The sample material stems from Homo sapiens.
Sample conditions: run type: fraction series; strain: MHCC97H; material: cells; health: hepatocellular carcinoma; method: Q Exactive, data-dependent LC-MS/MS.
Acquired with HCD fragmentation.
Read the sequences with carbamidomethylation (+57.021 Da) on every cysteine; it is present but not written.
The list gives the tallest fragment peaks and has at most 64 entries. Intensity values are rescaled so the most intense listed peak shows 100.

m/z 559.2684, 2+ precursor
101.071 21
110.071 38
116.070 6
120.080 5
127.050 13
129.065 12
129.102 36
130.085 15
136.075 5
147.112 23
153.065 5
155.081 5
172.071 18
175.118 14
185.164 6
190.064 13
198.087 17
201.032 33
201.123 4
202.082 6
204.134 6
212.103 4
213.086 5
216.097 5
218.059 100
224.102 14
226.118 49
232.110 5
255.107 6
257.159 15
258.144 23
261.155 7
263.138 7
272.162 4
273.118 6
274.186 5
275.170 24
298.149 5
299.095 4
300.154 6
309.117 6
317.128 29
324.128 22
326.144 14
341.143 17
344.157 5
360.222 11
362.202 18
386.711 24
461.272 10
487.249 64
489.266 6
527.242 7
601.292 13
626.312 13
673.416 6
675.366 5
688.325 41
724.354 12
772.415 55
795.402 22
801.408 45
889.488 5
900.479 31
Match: GCVLSNPDQK, probability 0.99
Bonds covered: 7 of 9; Source protein: Nuclear factor 1 C-type (NFIC, P08651); Taxon: Homo sapiens
Labelled peaks:
147.112 → y1
275.170 → y2
487.249 → y4
601.292 → y5
688.325 → y6
801.408 → y7
900.479 → y8
218.059 → b2
317.128 → b3
129.102 → y1-H2O
130.085 → y1-NH3
257.159 → y2-H2O
258.144 → y2-NH3
190.064 → a2
341.143 → internal PDQ
101.071 → immonium Q